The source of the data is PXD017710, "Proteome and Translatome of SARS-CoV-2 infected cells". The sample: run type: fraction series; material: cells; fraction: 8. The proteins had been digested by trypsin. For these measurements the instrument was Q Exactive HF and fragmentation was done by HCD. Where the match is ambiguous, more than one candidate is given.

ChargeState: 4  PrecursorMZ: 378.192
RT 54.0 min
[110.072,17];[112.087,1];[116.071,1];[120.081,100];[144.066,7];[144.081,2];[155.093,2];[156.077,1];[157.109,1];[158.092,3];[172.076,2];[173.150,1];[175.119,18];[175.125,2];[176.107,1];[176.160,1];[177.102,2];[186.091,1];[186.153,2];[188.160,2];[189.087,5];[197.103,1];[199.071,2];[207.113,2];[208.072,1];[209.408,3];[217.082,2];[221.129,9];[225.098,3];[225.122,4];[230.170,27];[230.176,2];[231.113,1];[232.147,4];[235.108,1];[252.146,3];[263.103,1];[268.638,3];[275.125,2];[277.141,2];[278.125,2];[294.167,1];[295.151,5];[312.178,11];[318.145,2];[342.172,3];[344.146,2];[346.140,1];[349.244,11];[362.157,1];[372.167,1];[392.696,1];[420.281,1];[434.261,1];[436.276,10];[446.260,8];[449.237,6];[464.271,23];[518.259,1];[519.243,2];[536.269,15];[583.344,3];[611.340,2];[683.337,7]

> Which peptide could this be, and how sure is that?
(tmt)-FSFDTFSHHR (almost certain)

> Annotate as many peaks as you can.
imm H = 110.072; imm R-NH3 = 112.087; imm F = 120.081; y1-H2O = 157.109; y1-NH3 = 158.092; y1 = 175.119; int. DT-CO = 189.087; int. SH-CO = 197.103; int. DT-H2O = 199.071; int. SF-CO = 207.113; int. DT = 217.082; int. SH = 225.098; y3(2+) = 225.122; intact tag = 230.170; int. SF = 235.108; int. FD = 263.103; y4(2+) = 268.638; int. HH = 275.125; y2-H2O = 294.167; y2-NH3 = 295.151; y2 = 312.178; y5(2+) = 342.172; int. SHH-H2O = 344.146; a1 = 349.244; int. SHH = 362.157; int. FSH = 372.167; y6(2+) = 392.696; a2 = 436.276; b2-H2O = 446.260; y3 = 449.237; b2 = 464.271; y4-H2O = 518.259; y4-NH3 = 519.243; y4 = 536.269; a3 = 583.344; b3 = 611.340; y5 = 683.337